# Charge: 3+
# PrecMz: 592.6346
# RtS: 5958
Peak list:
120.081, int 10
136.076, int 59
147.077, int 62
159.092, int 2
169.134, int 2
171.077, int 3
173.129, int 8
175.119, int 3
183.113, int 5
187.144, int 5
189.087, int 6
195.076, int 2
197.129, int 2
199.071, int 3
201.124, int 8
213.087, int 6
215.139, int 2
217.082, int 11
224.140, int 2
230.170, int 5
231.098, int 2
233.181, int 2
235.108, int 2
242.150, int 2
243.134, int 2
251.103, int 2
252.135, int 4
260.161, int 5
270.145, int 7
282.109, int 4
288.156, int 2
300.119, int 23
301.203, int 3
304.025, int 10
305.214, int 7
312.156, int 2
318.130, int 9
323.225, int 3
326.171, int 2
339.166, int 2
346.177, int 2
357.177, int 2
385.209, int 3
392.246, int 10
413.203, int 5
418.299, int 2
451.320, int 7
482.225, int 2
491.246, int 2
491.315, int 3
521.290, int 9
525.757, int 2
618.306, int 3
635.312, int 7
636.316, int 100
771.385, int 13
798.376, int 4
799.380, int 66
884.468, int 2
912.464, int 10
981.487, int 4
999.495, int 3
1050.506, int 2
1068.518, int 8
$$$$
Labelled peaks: 147.077 y1+; 260.161 y2+; 392.246 b1+; 521.290 b2+; 636.316 b3+; 799.380 b4+; 912.464 b5+; 999.495 b6+; 242.150 y2-H2O+; 243.134 y2-NH3+; 618.306 b3-H2O+; 981.487 b6-H2O+; 1068.518 b7-H2O+; 771.385 a4+; 884.468 a5+; 173.129 int LS-CO; 183.113 int LS-H2O; 187.144 int TI-CO; 189.087 int SE-CO; 197.129 int TI-H2O; 199.071 int SE-H2O; 201.124 int LS; 213.087 int ET-H2O; 215.139 int TI; 217.082 int SE; 231.098 int ET; 270.145 int LSS-H2O; 288.156 int LSS; 300.119 int SET-H2O; 318.130 int SET; 136.076 imm. Y; 305.214 tag ion
ID: [+304.2071]-SEDYLSSISETIQ
Est. probability: 0.99
Modifications: a TMTpro tag on the N-terminus
Formula: C70[13C]7H123N15[15N]2O30
Calculated mass: 1774.8797 Da
Error: +1.3 ppm
Cleavages seen: 8 of 12
Protein match: Alpha-tocopherol transfer protein (Ttpa, P41034)
Protein positions: 266-278
Precursor neutral mass: 1774.882 Da
Order taken from the database: S7-T11

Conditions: Species sampled: Rattus norvegicus. Sample conditions: strain: Wistar (RjHan:WI), male; material: liver; fraction: 2. Protease used: trypsin. Measured on Q Exactive HF (HCD).